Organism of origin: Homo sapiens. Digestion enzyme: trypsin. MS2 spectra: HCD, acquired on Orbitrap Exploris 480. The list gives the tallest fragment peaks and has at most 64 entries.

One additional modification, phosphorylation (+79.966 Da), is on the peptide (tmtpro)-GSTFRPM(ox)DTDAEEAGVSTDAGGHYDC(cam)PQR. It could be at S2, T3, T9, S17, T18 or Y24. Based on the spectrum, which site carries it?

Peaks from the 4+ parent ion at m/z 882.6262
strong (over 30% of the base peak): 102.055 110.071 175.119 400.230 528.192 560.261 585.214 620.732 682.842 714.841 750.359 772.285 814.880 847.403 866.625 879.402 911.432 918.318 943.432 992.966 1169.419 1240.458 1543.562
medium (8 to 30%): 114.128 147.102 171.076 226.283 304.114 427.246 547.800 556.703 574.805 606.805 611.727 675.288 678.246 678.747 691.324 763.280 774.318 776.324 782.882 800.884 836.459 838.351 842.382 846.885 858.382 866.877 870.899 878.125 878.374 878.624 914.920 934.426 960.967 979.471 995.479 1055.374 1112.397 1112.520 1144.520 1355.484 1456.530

The modified residue is Y24: (tmtpro)-GSTFRPM(ox)DTDAEEAGVSTDAGGHY(ph)DC(cam)PQR. The site that agrees with y10^2+ at 620.732, y6 at 918.318 and y9 at 1169.419 is Y24 and not T18. There is a fit between y10^2+ at 620.732, y6 at 918.318 and y9 at 1169.419 and Y24, and none between y10^2+ at 620.732, y6 at 918.318 and y9 at 1169.419 and S17. y10^2+ at 620.732, b12^2+ at 814.880 and b15^2+ at 943.432 can be matched with the modification on Y24, but not with it on T9.

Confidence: very strong, 99%
Identified fragments: 560.261 (y4), 943.432 (b15^2+), 620.732 (y10^2+), 814.880 (b12^2+), 879.402 (b13^2+), 1169.419 (y9), 750.359 (b11^2+), 714.841 (b10^2+), 400.230 (y3), 110.071 (imm(H)), 918.318 (y6), 102.055 (imm(E)), 992.966 (b16^2+), 866.625 (p-64^4+), 175.119 (y1), 1240.458 (y10), 1543.562 (y13), 772.285 (y13^2+), 585.214 (y9^2+), 528.192 (y7^2+), 866.877 (p-64^4+ isotope), 914.920 (b14^2+), 556.703 (y8^2+), 1055.374 (y7), 1112.397 (y8), 675.288 (y5), 878.624 (p-17^4+ isotope), 1144.520 (b19^2+), 836.459 (b5-17), 878.374 (p-17^4+), 606.805 (b8^2+), 304.114 (internal STD), 1355.484 (y11), 427.246 (b5^2+), 1456.530 (y12), 763.280 (y13-18^2+), 678.747 (y11^2+ isotope), 934.426 (b15-18^2+), 678.246 (y11^2+), 611.727 (y10-18^2+), 878.125 (p-18^4+)